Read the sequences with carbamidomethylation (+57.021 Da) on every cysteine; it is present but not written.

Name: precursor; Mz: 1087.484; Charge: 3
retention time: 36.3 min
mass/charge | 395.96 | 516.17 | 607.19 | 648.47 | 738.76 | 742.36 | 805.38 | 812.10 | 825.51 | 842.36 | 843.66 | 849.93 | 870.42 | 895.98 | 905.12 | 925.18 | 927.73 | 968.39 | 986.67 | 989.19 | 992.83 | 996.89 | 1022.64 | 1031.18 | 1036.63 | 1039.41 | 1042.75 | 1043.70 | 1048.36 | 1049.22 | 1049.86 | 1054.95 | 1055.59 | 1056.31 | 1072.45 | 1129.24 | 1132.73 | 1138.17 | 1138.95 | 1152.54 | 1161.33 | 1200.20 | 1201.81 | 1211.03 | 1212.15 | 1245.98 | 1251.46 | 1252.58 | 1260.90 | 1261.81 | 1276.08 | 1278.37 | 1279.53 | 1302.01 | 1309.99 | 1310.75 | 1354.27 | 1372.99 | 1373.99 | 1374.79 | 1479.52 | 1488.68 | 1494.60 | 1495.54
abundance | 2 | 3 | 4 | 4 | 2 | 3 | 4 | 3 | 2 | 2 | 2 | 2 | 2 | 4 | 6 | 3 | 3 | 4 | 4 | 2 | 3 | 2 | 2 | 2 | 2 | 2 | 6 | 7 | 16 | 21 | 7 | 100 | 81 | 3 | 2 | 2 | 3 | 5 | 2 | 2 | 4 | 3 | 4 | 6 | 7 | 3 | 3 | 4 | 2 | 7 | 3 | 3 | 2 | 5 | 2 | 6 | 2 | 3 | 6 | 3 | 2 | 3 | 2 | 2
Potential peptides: {"GLNEEVVTGS(ph)GKNSWKSETEGGESSDSQGPK": "toss-up, 50%", "GLNEEVVTGSGKNS(ph)WKSETEGGESSDSQGPK": "long shot, 30%", "GLNEEVVTGSGKNSWKS(ph)ETEGGESSDSQGPK": "long shot, 15%"}
From protein: ATP-dependent RNA helicase DDX4 (Ddx4, Q61496); Precursor neutral mass: 3259.430 Da
Identified fragments for the first candidate: y5 (516.17), y8 +SSD (805.38), y11 +GGE (1048.36), y15 (1494.60), y16++ +K (812.10), y17++ +W (905.12), y28++ (1488.68), b8 (842.36), y22-H3PO4++ (1132.73), b10-H3PO4 (968.39), b10-NH3 (1049.22), prec-H3PO4+++ (1054.95), y15 isotope (1495.54)

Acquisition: The sample material stems from Mus musculus. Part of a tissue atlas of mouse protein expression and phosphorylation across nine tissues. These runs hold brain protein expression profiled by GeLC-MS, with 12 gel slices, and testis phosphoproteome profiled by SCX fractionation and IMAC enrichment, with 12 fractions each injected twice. Experimental condition: run type: fraction series; material: testis; extract: phosphopeptides, SCX-IMAC enrichment; fraction: 11. Proteins were digested with trypsin. Mass spectrometer: LTQ Orbitrap. Fragmentation method: CID. Fragment m/z values are accurate only to about 0.5.